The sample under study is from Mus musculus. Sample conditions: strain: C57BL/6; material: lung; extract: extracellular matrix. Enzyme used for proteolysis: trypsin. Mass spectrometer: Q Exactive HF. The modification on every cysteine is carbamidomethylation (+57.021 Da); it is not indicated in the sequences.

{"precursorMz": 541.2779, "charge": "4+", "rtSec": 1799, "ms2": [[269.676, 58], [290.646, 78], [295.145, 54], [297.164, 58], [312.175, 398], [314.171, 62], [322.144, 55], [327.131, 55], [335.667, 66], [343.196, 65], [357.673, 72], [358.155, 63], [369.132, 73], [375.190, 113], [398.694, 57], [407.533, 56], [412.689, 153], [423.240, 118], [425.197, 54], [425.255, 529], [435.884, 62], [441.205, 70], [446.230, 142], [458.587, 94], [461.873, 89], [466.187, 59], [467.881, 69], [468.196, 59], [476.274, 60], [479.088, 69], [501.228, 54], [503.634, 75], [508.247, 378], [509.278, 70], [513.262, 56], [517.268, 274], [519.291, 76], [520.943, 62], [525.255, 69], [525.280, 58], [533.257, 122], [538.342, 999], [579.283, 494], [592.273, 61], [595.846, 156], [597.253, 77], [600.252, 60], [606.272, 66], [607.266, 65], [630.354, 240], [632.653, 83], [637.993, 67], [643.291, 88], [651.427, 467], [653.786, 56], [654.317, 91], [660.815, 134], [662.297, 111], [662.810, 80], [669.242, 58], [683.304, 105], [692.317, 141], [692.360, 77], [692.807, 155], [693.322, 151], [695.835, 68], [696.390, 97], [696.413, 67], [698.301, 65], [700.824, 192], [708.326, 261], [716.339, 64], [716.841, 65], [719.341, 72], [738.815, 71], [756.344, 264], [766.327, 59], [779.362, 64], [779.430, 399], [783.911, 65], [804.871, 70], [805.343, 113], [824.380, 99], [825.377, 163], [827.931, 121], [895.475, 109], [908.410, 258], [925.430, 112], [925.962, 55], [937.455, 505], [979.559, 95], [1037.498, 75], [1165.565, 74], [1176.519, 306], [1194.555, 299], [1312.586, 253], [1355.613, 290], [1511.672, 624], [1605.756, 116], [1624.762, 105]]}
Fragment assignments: 312.175 [y_2 +HR], 425.255 [y_3 +L], 538.342 [y_4 +L], 269.676 [y_4(2+)], 651.427 [y_5 +L], 979.559 [y_8 +EAQ], 692.360 [y_11(2+) +EKM[Oxidation]], 827.931 [y_14(2+) +AEA], 637.993 [y_16(3+) +QE], 508.247 [b_4], 579.283 [b_5 +A], 708.326 [b_6 +E], 779.362 [b_7 +A], 908.410 [b_8 +E], 592.273 [b_10(2+) +KM[Oxidation]], 1312.586 [b_11 +E], 692.317 [b_12(2+) +A], 461.873 [b_12(3+)], 1511.672 [b_13 +Q], 756.344 [b_13(2+)], 1624.762 [b_14 +L], 925.962 [b_16(2+) +LL], 295.145 [y_2-NH3], 783.911 [y_13-NH3(2+)], 683.304 [b_12-H2O(2+)], 525.280 [precursor-CH4SO(4+)]
Shortlist:
1. HLQEAEAEKM[Oxidation]EAQLLLHR (0.99)
Monoisotopic mass: 2161.0950 Da
Mass error: -5.8 ppm
Intensity explained: 44%
Bonds covered: 13 of 17
Source protein: Laminin subunit alpha-3 (Lama3, Q61789)
Position in protein: 1985-2002
Species: Mus musculus
Neutral mass: 2161.082 Da
Order not shown by the fragments: H1-L2, Q3-E4, K9-M10, H17-R18